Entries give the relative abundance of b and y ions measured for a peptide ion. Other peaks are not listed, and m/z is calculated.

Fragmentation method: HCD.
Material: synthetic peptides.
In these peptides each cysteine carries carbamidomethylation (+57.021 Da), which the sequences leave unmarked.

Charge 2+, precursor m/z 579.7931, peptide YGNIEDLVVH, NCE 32
156.077 100 y1
221.092 36 b2
255.145 54 y2
335.135 62 b3
354.214 19 y3
582.325 22 y5
711.367 50 y6
824.451 11 y7
995.516 28 y9

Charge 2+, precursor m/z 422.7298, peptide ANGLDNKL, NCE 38
132.102 30 y1
186.087 77 b2
243.109 40 b3
260.197 100 y2
301.679 3 y5²⁺
374.240 53 y3
489.267 77 y4
602.351 7 y5
659.372 18 y6
773.415 4 y7

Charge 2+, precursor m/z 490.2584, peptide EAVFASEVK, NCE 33
147.113 27 y1
201.087 38 b2
246.181 35 y2
300.155 6 b3
340.684 6 y6²⁺
375.224 6 y3
462.256 44 y4
533.293 88 y5
680.361 100 y6
779.430 24 y7
850.467 6 y8